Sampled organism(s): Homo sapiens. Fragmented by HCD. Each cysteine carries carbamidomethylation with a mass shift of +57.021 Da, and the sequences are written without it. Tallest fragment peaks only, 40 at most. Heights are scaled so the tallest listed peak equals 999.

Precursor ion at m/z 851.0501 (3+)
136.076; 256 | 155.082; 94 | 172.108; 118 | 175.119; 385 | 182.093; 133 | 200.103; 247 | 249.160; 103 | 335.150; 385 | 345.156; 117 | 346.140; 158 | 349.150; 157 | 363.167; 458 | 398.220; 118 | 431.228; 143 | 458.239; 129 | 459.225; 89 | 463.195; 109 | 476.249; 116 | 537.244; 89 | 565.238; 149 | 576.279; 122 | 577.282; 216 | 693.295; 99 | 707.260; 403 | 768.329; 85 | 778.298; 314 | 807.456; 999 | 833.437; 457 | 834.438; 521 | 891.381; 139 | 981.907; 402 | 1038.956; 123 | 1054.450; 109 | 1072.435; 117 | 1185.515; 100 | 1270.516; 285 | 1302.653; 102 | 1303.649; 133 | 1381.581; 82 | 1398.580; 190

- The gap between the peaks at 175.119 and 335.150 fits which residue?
  Taking the difference yields 160.031, in agreement with cysteine (C) with carbamidomethylation, residue mass 160.031.

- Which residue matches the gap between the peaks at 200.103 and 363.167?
  A gap of 163.064 fits tyrosine (Y), residue mass 163.063.

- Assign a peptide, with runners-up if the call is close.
  QAYIIPSGDAHQSEYIAPCDCR
Probability correct: 99%

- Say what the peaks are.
  - immonium Y, 136.076
- a2, 172.108
- y1, 175.119
- b2-H2O, 182.093
- b2, 200.103
- y2, 335.150
- b3-H2O, 345.156
- b3-NH3, 346.140
- b3, 363.167
- b4-H2O, 458.239
- b4-NH3, 459.225
- b4, 476.249
- internal-PSGDAH, 565.238
- b11++, 577.282
- y5, 707.260
- y12++, 768.329
- y6, 778.298
- y7, 891.381
- y17++, 981.907
- y8, 1054.450
- y10, 1270.516
- y11, 1398.580

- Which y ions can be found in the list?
  y1, y2, y5, y6, y7, y8, y10, y11, y12 and y17.

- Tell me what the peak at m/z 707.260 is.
  Peak m/z 707.260 -> y5: the last 5 residues (PCDCR), charge 1+.

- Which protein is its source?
  Xaa-Pro aminopeptidase 1 (XPNPEP1, Q9NQW7), residues 28 to 49.

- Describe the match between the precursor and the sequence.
  Calculation gives m/z 851.0495, hence an error of +0.7 ppm.